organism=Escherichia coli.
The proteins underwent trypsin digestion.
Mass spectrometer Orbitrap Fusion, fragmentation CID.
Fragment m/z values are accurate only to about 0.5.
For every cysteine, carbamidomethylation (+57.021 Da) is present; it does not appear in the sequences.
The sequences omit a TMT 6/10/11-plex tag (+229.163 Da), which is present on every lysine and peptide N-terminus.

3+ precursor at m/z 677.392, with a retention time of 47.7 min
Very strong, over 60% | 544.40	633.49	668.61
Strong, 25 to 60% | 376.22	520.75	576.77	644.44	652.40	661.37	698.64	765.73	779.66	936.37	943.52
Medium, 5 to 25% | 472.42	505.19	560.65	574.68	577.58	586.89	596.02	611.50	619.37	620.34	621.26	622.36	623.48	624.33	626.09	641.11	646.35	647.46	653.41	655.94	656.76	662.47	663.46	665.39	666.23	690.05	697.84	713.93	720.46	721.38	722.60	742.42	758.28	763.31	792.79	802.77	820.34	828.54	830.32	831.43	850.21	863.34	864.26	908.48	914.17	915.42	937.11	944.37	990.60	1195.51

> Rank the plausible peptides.
RVPETMPPQLFEK (0.99)

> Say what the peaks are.
376.22 = y1 | 472.42 = b6^2+ | 505.19 = y2 | 520.75 = b7^2+ | 544.40 = y7^2+ | 633.49 = b9^2+ | 652.40 = y3 | 653.41 = y3 isotope | 690.05 = b10^2+ | 943.52 = b6 | 944.37 = b6 isotope | 990.60 = y6

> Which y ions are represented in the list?
y1, y2, y3, y6 and y7.

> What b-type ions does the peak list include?
b6, b7, b9 and b10.

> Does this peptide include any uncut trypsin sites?
1 found, after R1.

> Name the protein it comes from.
NAD(P)H dehydrogenase (quinone) (wrbA, P0A8G6), residues 38 to 50.